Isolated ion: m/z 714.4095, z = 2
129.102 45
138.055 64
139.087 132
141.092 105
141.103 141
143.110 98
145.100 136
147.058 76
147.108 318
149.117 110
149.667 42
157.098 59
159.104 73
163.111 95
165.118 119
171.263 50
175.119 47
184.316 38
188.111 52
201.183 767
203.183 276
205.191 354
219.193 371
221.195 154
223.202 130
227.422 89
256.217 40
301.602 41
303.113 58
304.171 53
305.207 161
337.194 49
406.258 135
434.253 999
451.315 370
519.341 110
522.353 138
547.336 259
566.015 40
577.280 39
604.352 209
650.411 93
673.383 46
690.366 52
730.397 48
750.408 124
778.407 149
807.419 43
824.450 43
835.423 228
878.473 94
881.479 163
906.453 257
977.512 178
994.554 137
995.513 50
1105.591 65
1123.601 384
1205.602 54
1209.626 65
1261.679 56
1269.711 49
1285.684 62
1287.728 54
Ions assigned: 406.258 [a1]; 434.253 [b1]; 451.315 [y1]; 519.341 [a2]; 522.353 [y2]; 547.336 [b2]; 604.352 [b3]; 650.411 [y4]; 750.408 [a4]; 778.407 [b4]; 807.419 [y5-NH3]; 824.450 [y5]; 835.423 [b5]; 881.479 [y6]; 906.453 [b6]; 977.512 [b7]; 994.554 [y7]
Leading candidate: (itraq8)-ELGC(pam)GAAK(itraq8)
Confidence: 90%
Also possible: none in contention
Mods: an iTRAQ 8-plex tag on the N-terminus, propionamide on C4 and an iTRAQ 8-plex tag on K8; Theoretical neutral mass: 1426.8064 Da; Precursor error: -1.3 ppm; Matched intensity: 40%; Bonds covered: 7 of 7; Stretches of unproven order: none

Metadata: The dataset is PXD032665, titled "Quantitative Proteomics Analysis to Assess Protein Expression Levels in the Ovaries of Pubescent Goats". The sample was obtained from Capra hircus. Sample details: strain: Anhui white goat; material: ovary; itraq mix: prepubertal and pubertal ovaries. enzyme=trypsin. Note that the instrument was Q Exactive HF.